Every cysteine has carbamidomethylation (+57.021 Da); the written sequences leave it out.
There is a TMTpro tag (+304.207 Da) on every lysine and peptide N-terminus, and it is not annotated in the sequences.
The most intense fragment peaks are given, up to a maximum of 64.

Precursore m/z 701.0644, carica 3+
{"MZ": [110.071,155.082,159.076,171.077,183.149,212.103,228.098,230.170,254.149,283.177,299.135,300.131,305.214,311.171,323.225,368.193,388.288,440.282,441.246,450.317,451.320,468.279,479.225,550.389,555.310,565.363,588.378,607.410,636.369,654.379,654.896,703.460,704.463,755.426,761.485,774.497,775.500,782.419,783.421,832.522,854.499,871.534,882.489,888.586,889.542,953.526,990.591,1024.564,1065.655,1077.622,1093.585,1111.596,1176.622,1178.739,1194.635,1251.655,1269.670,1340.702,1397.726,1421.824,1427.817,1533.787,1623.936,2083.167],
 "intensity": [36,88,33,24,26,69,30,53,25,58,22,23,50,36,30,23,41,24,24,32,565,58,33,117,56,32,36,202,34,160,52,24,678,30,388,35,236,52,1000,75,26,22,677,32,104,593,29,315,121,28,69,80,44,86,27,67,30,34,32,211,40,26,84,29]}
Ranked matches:
1. YSVEVAASTGAGPGVK	near certain, 99%
Error: +0.1 ppm
Share of listed intensity explained: 79%
Backbone bonds with an ion: 15 of 15
Residues whose order the peaks leave open: none
Peak assignments: b4 = 783.421, y4 = 704.463, b5 = 882.489, b6 = 953.526, y1 = 451.320, y5 = 761.485, b7 = 1024.564, y3 = 607.410, b3 = 654.379, y2 = 550.389, y7 = 889.542, internal-GP = 155.082, b8 = 1111.596, y6 = 832.522, internal-GPG = 212.103, b8-H2O = 1093.585, b10-H2O = 1251.655, b1 = 468.279, b2 = 555.310, intact tag = 305.214, internal-GPGV = 311.171, b3-H2O = 636.369, b11 = 1340.702, internal-AS = 159.076, b12 = 1397.726, a4 = 755.426, b10 = 1269.670, y8 = 990.591, y9 = 1077.622, b9-H2O = 1194.635, a5 = 854.499, b14-H2O = 1533.787, internal-PGV = 254.149, a1 = 440.282

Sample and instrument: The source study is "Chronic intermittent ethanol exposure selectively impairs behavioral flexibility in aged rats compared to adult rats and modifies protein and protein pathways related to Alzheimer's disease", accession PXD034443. The material is from Rattus norvegicus. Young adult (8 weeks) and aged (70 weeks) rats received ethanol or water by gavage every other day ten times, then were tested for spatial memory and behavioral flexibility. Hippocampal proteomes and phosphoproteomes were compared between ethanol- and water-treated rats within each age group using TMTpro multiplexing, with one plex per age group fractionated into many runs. Conditions of this sample: material: hippocampus; time: young adult (8 weeks old at start); tmt mix: ethanol gavage and water gavage rats; fraction: 4. Proteins were cut into peptides with trypsin. What were the spectra measured on? Q Exactive HF.